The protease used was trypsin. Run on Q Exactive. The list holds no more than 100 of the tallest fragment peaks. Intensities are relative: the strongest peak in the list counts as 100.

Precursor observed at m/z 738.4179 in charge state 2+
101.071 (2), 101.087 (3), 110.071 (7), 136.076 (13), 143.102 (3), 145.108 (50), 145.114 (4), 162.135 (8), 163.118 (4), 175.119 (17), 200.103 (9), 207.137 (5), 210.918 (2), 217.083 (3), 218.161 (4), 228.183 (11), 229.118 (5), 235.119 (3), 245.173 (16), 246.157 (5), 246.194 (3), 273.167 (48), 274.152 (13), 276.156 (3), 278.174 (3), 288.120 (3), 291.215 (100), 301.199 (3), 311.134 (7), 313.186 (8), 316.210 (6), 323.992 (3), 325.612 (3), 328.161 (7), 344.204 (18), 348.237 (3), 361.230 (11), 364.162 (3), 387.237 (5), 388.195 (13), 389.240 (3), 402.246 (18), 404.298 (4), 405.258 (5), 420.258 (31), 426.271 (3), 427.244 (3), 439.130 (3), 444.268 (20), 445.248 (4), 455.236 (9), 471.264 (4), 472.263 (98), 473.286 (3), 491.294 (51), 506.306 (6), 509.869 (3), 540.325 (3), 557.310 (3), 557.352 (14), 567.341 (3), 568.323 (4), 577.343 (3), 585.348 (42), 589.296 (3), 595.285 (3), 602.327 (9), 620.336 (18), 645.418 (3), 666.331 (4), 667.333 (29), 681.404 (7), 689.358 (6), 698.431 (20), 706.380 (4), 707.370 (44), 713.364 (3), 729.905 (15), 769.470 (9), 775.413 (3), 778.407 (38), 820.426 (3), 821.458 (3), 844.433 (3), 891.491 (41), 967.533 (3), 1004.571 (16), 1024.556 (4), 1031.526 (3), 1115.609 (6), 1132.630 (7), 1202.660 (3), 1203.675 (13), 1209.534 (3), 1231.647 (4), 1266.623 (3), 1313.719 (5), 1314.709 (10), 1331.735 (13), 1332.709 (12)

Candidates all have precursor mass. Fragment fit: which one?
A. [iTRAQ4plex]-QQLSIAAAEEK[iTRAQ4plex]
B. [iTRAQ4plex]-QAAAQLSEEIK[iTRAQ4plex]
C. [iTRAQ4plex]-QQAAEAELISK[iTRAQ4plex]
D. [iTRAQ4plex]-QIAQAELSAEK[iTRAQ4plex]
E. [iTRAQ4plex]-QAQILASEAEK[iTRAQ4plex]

Option E, [iTRAQ4plex]-QAQILASEAEK[iTRAQ4plex]. A count of matched b and y ions gives 6 for A, 7 for B, 6 for C, 8 for D and 16 for E.

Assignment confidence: 99%
Matched peaks: 291.215 (y(1)) | 472.263 (b(3)) | 491.294 (y(3)) | 145.108 (cleaved tag) | 273.167 (b(1)) | 707.370 (y(5)) | 585.348 (b(4)) | 891.491 (y(7)) | 778.407 (y(6)) | 420.258 (y(2)) | 698.431 (b(5)) | 444.268 (a(3)) | 402.246 (y(2)-H2O) | 344.204 (b(2)) | 620.336 (y(4)) | 1004.571 (y(8)) | 245.173 (a(1)) | 729.905 (precursor-NH3²⁺) | 557.352 (a(4)) | 1203.675 (y(10)) | 455.236 (b(3)-NH3) | 769.470 (b(6)) | 200.103 (int(AQ)) | 602.327 (y(4)-H2O) | 313.186 (int(AQI)) | 1132.630 (y(9)) | 681.404 (b(5)-NH3) | 316.210 (a(2)) | 689.358 (y(5)-H2O) | 1115.609 (y(9)-NH3) | 568.323 (b(4)-NH3) | 967.533 (b(8)-H2O) | 426.271 (int(AQIL)) | 288.120 (int(ASE)) | 217.083 (int(SE)) | 473.286 (y(3)-H2O) | 567.341 (b(4)-H2O) | 101.071 (Q immonium)